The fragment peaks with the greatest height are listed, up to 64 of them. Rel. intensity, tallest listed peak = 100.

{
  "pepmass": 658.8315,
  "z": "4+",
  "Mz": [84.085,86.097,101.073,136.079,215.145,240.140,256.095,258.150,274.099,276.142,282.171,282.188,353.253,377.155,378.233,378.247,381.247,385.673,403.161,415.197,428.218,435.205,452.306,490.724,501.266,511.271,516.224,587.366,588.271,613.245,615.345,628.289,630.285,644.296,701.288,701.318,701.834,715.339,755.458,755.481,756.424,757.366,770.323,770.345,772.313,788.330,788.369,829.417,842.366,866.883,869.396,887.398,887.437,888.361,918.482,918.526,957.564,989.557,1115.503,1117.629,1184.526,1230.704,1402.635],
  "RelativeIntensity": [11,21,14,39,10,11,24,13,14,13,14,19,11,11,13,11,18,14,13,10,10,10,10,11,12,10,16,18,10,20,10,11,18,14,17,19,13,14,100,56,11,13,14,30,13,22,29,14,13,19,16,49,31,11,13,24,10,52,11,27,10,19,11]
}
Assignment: KEEENASVIDSAELQAYPALVVEK
Match probability: 99%
PTMs: none | Intensity explained: 48% | Protein's organism: Homo sapiens | Neutral mass: 2631.297 Da | Stretches of unproven order: K1-E4, I9-D10, S11-E13, P18-A19, L20-K24
Fragment matches: imm. L/I 86.097, internal-DSA 274.099, y7^2+ 378.233, internal-PALV 381.247, b7-H2O^2+ 385.673, b8-H2O^2+ 435.205, b4 516.224, y5 587.366, b5-NH3 613.245, b12-H2O^2+ 628.289, b5 630.285, b6 701.318, b13^2+ 701.834, y7 755.458, b7-H2O 770.323, b7 788.330, b8-H2O 869.396, b8 887.398, y8 918.526, y9 989.557, b10 1115.503, y10 1117.629, b11-H2O 1184.526, y11 1230.704, b13 1402.635

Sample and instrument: Organism of origin: Homo sapiens. Digestion of the proteins employed trypsin. What were the spectra measured on? TripleTOF 5600.